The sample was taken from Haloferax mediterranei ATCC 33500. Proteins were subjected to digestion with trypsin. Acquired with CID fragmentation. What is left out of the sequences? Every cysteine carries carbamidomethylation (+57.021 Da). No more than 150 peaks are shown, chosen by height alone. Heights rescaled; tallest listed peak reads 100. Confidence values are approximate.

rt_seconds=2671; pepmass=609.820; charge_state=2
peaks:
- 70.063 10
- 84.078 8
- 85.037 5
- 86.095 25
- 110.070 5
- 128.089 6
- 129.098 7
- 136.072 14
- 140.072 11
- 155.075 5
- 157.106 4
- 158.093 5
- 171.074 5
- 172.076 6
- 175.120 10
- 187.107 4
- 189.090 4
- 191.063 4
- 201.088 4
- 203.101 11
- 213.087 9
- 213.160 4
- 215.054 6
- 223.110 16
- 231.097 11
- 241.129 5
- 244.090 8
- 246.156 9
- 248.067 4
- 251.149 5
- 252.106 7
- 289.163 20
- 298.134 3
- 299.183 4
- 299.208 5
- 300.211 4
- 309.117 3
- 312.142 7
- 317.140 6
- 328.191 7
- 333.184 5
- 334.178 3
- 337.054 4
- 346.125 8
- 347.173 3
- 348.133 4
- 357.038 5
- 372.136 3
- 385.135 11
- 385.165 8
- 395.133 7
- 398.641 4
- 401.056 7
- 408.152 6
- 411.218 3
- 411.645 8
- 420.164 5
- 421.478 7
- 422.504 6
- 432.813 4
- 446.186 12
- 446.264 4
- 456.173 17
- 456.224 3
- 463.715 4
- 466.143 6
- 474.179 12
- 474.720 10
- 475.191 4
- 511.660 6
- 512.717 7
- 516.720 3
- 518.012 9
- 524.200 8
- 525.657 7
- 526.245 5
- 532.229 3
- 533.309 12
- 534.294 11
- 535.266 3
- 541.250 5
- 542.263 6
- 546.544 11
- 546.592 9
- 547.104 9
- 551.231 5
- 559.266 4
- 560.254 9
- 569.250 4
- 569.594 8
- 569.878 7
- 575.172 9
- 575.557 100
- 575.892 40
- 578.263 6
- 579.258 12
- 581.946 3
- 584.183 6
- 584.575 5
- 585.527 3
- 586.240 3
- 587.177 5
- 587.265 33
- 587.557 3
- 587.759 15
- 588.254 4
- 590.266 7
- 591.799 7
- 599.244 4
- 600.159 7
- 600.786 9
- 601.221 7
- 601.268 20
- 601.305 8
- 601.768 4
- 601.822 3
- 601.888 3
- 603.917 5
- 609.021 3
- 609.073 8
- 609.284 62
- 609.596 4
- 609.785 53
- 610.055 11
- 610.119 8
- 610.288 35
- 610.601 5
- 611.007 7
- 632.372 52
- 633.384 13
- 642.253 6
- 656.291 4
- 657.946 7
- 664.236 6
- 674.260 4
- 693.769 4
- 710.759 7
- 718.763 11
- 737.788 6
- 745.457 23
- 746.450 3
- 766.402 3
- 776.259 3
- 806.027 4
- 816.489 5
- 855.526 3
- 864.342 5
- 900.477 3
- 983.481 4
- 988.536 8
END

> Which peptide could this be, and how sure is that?
ETDGAIVSISAR
Confidence in the match: near certain

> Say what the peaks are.
632.37 is y6, 587.27 is b6, 86.10 is immonium L/I, 745.46 is y7, 456.17 is b5-18, 533.31 is y5, 446.19 is a5, 474.18 is b5, 385.14 is b4-18, 231.10 is b2, 203.10 is a2, 175.12 is y1, 246.16 is y2, 213.09 is b2-18, 601.31 is precursor-17^2, 346.13 is b3, 988.54 is y10, 244.09 is internal-DGA, 158.09 is y1-17, 333.18 is y3, 816.49 is y8, 569.25 is b6-18, 446.26 is y4